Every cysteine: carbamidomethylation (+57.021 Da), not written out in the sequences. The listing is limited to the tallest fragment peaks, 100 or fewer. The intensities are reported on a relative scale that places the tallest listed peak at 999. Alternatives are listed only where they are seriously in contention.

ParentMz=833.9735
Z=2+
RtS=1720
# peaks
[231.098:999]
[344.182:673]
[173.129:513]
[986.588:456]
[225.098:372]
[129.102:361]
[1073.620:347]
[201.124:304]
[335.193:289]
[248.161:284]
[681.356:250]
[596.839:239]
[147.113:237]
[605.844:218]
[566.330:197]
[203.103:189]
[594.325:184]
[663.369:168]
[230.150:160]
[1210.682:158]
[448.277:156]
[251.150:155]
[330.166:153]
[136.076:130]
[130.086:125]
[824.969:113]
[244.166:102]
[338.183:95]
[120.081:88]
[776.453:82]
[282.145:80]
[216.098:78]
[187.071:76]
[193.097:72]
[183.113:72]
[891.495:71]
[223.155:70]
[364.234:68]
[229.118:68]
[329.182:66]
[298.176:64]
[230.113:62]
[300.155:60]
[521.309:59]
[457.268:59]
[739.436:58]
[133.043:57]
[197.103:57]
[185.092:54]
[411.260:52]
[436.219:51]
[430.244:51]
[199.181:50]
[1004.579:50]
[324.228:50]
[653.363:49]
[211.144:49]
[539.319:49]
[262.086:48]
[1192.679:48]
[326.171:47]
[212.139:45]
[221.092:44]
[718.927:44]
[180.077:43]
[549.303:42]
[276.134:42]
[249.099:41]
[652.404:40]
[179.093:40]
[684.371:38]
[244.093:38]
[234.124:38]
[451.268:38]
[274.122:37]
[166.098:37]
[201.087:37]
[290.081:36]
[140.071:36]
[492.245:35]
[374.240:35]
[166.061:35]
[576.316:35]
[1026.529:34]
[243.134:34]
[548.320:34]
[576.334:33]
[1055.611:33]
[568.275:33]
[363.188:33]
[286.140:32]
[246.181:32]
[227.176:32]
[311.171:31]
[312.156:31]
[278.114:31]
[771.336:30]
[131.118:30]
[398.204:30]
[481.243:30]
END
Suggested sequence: TELLHSPLLSQLSTK
Reliability: 99%
Calculated monoisotopic mass: 1665.9301 Da | Precursor error: +1.4 ppm | Explained intensity: 71% | Backbone bonds with an ion: 12 of 14 | Protein's organism: Vibrio anguillarum | Observed mass: 1665.932 Da
Explained peaks:
b2+: 231.098
b3+: 344.182
y9+: 986.588
int HS: 225.098
y1-H2O+: 129.102
y10+: 1073.620
y3+: 335.193
y2+: 248.161
b6+: 681.356
y11-H2O++: 596.839
y1+: 147.113
y11++: 605.844
a5+: 566.330
a2+: 203.103
b5+: 594.325
y6+: 663.369
y2-H2O+: 230.150
y11+: 1210.682
y4+: 448.277
int LH: 251.150
y1-NH3+: 130.086
p-H2O++: 824.969
int LHS: 338.183
y7+: 776.453
int SQ: 216.098
b8+: 891.495
int LH-CO: 223.155
int LLH: 364.234
int LSQ: 329.182
int SPL: 298.176
b4+: 457.268
int HS-CO: 197.103
int SP: 185.092
int SPLL: 411.260
int LL-CO: 199.181
b9+: 1004.579
int PLL: 324.228
a6+: 653.363
int PL: 211.144
int PLLSQ: 539.319
y11-H2O+: 1192.679
b3-H2O+: 326.171
y13++: 718.927
int PLLSQL: 652.404
int LLHS: 451.268
b5-H2O+: 576.316
int EL: 243.134
y5+: 576.334
y10-H2O+: 1055.611
int LL: 227.176
int LSQ-H2O: 311.171
Probably mixed in: TVEVAFTKPSNDGQGADVYFQVK, 3+, precursor 834.09. Ions: b2+ 201.124, y2+ 246.181, b3+ 330.166, y3+ 374.240, y4+ 521.309, y5+ 684.371, y9+ 1026.529

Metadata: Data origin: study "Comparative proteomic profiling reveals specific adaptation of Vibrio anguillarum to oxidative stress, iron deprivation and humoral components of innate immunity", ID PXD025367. Species sampled: Vibrio anguillarum. Digest: trypsin. The instrument in this experiment was Q Exactive; ions were fragmented by HCD.